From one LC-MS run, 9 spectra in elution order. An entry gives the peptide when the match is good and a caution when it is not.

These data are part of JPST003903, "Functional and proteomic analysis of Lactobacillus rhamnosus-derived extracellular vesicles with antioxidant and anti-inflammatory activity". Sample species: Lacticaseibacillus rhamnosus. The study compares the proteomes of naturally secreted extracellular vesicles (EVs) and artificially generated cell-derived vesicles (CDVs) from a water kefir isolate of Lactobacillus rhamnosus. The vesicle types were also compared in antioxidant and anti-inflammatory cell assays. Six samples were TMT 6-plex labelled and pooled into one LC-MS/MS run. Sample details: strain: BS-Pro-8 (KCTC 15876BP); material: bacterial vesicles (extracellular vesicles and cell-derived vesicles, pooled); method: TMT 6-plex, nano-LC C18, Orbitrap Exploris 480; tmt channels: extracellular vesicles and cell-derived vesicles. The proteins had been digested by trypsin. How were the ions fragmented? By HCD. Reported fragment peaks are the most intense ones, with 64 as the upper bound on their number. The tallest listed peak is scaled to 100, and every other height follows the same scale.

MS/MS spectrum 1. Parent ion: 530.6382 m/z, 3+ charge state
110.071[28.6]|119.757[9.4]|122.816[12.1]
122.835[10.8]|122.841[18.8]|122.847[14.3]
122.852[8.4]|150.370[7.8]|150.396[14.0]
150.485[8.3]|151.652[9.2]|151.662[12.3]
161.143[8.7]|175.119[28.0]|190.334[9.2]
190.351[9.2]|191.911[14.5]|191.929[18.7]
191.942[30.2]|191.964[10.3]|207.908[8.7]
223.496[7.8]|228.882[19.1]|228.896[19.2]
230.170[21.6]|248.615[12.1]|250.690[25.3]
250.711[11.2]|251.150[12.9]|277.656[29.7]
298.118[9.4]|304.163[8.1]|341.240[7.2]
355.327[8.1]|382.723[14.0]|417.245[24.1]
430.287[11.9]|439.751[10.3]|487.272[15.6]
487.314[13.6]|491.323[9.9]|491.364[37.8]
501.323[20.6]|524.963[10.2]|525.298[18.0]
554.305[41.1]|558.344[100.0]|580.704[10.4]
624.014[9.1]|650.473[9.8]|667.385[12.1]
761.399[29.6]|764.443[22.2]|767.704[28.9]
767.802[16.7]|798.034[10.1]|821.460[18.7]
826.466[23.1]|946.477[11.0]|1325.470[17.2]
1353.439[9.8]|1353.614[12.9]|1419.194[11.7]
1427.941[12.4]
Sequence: [TMT6plex]-ISAGPNGPLHLER 99%
Modified residues: a TMT 6/10/11-plex tag on the N-terminus
Elemental formula: C67[13C]4H117N20[15N]O20
Monoisotopic mass: 1588.8888 Da
Backbone bonds with an ion: 10 of 12
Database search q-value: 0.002
Neutral mass: 1588.893 Da
Termini: one end was not made by the enzyme
Stretches of unproven order: I1-S2, P5-N6
Fragment matches: y1 (175.119), y2 (304.163), y3 (417.245), y4 (554.305), y4^2 (277.656), y5 (667.385), y6 (764.443), y6^2 (382.723), y7 (821.460), b2 (430.287), b3 (501.323), b4 (558.344), b7 (826.466), precursor-17^3 (524.963), immonium H (110.071), whole tag (230.170), precursor-17^3 iso1 (525.298)

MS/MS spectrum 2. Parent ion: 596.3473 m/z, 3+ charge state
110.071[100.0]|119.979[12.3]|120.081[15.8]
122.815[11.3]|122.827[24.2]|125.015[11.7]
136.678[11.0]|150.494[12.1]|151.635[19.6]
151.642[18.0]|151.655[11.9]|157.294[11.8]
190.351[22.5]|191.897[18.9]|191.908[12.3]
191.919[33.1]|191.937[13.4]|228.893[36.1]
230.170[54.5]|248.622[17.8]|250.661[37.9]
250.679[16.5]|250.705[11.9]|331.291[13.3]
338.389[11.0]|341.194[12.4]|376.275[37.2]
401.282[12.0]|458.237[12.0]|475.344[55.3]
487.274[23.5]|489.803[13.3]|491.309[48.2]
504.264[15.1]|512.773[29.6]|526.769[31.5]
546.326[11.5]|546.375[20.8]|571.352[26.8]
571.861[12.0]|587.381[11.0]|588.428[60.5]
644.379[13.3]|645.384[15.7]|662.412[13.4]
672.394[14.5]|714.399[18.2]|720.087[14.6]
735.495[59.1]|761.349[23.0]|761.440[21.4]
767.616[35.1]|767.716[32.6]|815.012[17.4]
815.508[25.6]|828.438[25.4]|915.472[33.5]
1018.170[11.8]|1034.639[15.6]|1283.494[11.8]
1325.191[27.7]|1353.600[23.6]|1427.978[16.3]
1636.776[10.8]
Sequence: [TMT6plex]-VN[Deamidated]VGNNSHFIVK[TMT6plex] 60% / [TMT6plex]-VNVGN[Deamidated]NSHFIVK[TMT6plex] 35%
Neutral mass: 1786.020 Da
Fragment matches, assuming the first: y1 (376.275), y2 (475.344), y3 (588.428), y4 (735.495), b5 (714.399), b6 (828.438), b7 (915.472), b8^2 (526.769), immonium H (110.071), immonium F (120.081), whole tag (230.170)

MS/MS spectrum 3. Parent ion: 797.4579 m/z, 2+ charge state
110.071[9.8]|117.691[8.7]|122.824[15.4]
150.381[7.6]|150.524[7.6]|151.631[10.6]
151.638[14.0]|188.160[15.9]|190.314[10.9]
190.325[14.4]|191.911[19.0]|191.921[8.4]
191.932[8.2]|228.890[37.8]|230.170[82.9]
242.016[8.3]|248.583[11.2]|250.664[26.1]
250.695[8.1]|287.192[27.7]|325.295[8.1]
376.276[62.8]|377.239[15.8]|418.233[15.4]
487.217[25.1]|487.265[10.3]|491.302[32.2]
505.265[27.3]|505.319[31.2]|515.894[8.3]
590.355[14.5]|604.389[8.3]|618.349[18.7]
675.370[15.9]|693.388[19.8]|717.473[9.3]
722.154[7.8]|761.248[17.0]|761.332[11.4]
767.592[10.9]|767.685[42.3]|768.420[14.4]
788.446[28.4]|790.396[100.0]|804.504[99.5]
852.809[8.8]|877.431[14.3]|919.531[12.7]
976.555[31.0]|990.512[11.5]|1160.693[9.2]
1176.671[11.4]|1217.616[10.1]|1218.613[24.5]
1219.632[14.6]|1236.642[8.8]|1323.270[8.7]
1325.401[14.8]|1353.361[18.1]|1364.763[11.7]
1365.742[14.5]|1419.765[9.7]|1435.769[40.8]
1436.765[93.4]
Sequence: [TMT6plex]-GMSIGN[Deamidated]SLVEK[TMT6plex] 90%
Modified residues: a TMT 6/10/11-plex tag on the N-terminus, deamidation on N6 and a TMT 6/10/11-plex tag on K11
Elemental formula: C63[13C]8H122N14[15N]2O22S
Monoisotopic mass: 1592.8849 Da
Backbone bonds with an ion: 10 of 10
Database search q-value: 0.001
Neutral mass: 1592.901 Da
Stretches of unproven order: none
Fragment matches: y1 (376.276), y2 (505.319), y3 (604.389), y4 (717.473), y5 (804.504), y6 (919.531), y7 (976.555), y9 (1176.671), b1 (287.192), b2 (418.233), b3 (505.265), b4 (618.349), b5 (675.370), b6 (790.396), b7 (877.431), b8 (990.512), a4 (590.355), precursor-18^2 (788.446), whole tag (230.170)

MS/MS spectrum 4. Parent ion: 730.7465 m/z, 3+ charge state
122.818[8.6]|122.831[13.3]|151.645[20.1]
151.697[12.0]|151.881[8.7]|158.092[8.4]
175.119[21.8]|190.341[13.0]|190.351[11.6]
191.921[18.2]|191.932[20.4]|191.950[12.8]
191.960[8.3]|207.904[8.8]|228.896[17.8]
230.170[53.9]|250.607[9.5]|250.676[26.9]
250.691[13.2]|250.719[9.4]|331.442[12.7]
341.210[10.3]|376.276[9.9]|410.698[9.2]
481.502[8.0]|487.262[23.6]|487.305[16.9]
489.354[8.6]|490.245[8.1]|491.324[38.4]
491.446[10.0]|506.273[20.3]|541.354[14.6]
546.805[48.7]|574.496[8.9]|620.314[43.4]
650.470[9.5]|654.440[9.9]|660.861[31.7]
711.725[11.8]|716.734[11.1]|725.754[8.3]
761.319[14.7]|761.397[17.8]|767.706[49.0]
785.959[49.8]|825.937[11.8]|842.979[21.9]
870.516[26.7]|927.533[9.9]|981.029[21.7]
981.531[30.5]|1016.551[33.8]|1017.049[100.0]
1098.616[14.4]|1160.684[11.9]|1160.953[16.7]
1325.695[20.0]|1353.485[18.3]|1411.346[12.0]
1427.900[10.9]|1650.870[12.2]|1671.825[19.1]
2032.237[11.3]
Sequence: [TMT6plex]-PTILTDIDK[TMT6plex]DNPAYR 99%
Modified residues: a TMT 6/10/11-plex tag on the N-terminus and a TMT 6/10/11-plex tag on K9
Elemental formula: C92[13C]8H162N22[15N]2O30
Monoisotopic mass: 2189.2098 Da
Backbone bonds with an ion: 7 of 14
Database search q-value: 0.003
Neutral mass: 2189.218 Da
Stretches of unproven order: P1-I3, T5-D6, I7-D8, K9-D10, P12-Y14
Fragment matches: y1 (175.119), y4 (506.273), y5 (620.314), y7^2 (546.805), y9^2 (660.861), b3 (541.354), b4 (654.440), b6 (870.516), b8 (1098.616), b10^2 (785.959), b11^2 (842.979), y1-17 (158.092), whole tag (230.170)

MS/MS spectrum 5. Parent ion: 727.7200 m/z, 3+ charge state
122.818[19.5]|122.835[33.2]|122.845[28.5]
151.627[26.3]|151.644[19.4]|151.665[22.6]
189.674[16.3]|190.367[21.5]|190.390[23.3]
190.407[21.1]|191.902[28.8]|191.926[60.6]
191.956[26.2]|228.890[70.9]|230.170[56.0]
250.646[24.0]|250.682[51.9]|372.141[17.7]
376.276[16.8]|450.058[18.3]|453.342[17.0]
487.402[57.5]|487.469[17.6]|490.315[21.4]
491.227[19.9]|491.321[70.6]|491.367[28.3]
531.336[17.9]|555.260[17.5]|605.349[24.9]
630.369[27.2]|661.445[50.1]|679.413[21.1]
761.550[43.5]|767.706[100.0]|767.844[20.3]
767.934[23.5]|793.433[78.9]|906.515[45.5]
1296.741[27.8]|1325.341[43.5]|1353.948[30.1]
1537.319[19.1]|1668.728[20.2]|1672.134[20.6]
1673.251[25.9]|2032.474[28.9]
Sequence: [TMT6plex]-IGETYLIGAN[Deamidated]GEQDNK[TMT6plex] 70%
Neutral mass: 2180.138 Da
Fragment matches: y1 (376.276), y2 (490.315), y3 (605.349), b4 (630.369), b5 (793.433), b6 (906.515), whole tag (230.170)

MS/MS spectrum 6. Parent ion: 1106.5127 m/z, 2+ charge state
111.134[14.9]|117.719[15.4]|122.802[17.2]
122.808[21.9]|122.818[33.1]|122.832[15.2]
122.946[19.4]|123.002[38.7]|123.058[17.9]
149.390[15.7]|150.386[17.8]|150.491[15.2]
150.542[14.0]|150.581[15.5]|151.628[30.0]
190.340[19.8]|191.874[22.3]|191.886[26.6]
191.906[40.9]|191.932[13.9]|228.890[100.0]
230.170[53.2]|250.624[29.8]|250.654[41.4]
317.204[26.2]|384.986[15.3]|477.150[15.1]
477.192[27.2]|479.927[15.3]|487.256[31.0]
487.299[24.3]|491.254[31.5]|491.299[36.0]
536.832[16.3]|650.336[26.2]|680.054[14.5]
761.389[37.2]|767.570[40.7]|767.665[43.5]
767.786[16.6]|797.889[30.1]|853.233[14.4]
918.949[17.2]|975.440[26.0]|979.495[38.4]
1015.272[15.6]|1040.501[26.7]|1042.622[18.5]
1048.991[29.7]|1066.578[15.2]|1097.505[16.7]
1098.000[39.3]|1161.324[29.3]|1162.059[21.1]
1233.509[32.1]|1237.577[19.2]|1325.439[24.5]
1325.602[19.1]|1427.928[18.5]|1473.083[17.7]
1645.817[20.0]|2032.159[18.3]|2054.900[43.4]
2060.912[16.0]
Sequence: no peptide assigned
Neutral mass: 2211.011 Da

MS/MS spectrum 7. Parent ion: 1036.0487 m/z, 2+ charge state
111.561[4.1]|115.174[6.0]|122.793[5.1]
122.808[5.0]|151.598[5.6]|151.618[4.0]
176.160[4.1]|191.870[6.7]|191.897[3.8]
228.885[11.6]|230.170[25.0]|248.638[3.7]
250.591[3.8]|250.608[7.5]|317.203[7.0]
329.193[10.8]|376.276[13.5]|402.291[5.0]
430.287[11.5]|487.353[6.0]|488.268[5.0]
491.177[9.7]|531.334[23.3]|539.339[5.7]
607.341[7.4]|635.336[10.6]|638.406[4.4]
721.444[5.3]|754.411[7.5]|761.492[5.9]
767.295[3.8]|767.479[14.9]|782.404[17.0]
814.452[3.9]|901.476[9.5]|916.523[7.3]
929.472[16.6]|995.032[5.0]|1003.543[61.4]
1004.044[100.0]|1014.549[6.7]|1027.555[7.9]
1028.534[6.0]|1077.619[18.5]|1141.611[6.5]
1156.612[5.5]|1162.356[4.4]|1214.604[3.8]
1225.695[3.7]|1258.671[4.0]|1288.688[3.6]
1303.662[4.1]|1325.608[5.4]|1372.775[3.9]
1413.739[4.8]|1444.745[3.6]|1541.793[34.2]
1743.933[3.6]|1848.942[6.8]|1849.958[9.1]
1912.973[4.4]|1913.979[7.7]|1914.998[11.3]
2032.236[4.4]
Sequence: [TMT6plex]-GSNFFFPSTAM[Oxidation]VYK[TMT6plex] isolated at M+1 90%
Modified residues: a TMT 6/10/11-plex tag on the N-terminus, oxidation on M11 and a TMT 6/10/11-plex tag on K14
Elemental formula: C92[13C]8H146N18[15N]2O25S
Monoisotopic mass: 2069.0698 Da
Backbone bonds with an ion: 8 of 13
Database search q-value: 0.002
Neutral mass: 2070.083 Da (M+1 peak)
Stretches of unproven order: G1-N3, P7-T9, A10-M11
Fragment matches: y1 (376.276), y2 (539.339), y3 (638.406), y8 (1141.611), y9 (1288.688), b3 (488.268), b4 (635.336), b5 (782.404), b6 (929.472), b9 (1214.604), y4-64 (721.444), y8-64 (1077.619), a4 (607.341), a5 (754.411), a6 (901.476), precursor-64^2 (1003.543), whole tag (230.170), precursor-64^2 iso1 (1004.044)

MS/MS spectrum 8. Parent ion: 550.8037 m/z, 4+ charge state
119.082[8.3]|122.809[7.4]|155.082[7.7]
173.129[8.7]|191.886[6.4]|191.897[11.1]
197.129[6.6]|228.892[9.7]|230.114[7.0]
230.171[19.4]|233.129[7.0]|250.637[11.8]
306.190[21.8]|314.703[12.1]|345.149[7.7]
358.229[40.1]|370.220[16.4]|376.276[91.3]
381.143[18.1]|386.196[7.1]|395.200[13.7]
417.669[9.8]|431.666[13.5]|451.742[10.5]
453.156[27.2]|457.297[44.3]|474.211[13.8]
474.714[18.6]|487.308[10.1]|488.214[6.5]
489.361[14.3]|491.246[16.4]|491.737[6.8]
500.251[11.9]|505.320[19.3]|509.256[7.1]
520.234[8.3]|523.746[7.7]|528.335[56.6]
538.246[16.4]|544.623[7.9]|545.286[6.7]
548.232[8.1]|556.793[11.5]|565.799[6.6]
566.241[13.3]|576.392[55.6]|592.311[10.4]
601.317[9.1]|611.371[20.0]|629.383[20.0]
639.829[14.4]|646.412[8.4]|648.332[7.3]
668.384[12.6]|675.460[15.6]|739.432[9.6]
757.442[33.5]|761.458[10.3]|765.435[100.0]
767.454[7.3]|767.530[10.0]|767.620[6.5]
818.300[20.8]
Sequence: [TMT6plex]-QVATQLEALDIPYEK[TMT6plex] and an aluminium ion in place of three protons (+23.958 Da), position not fixed by the fragments 90%
Neutral mass: 2199.186 Da
Fragment matches: y1 (376.276), y2 (505.320), y3 (668.384), y4 (765.435), y6^2 (509.256), y7^2 (565.799), y8^2 (601.317), b1 (358.229), b2 (457.297), b3 (528.335), b4 (629.383), b5 (757.442), y2-18 (487.308), y6-18^2 (500.251), y7-18^2 (556.793), y8-18^2 (592.311), b4-18 (611.371), b5-18 (739.432), int TQ (230.114), int EALD[Cation:Al] (453.156), whole tag (230.171)

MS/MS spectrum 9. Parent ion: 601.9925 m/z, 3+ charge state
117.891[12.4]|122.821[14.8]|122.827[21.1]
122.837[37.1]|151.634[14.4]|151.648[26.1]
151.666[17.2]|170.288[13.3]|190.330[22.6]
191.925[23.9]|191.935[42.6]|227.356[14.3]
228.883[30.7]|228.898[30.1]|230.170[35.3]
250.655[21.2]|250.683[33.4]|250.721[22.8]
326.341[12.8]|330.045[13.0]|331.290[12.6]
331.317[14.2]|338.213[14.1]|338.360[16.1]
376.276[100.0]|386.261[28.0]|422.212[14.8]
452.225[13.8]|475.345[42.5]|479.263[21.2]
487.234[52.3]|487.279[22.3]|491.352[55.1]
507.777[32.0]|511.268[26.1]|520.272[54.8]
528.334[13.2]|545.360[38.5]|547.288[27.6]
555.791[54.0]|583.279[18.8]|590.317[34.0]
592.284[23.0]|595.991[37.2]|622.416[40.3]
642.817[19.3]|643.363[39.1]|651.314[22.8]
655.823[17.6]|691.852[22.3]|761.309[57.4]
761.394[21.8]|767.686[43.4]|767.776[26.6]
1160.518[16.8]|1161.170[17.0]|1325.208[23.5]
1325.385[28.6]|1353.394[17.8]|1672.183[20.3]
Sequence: [TMT6plex]-AAGVDFGPVDFVK[TMT6plex] and an aluminium ion in place of three protons (+23.958 Da), position not fixed by the fragments 90%
Neutral mass: 1802.956 Da
Fragment matches: y1 (376.276), y2 (475.345), y3 (622.416), y4 (761.394), y6^2 (479.263), y7^2 (507.777), b4 (528.334), b5 (643.363), precursor-18^3 (595.991), whole tag (230.170)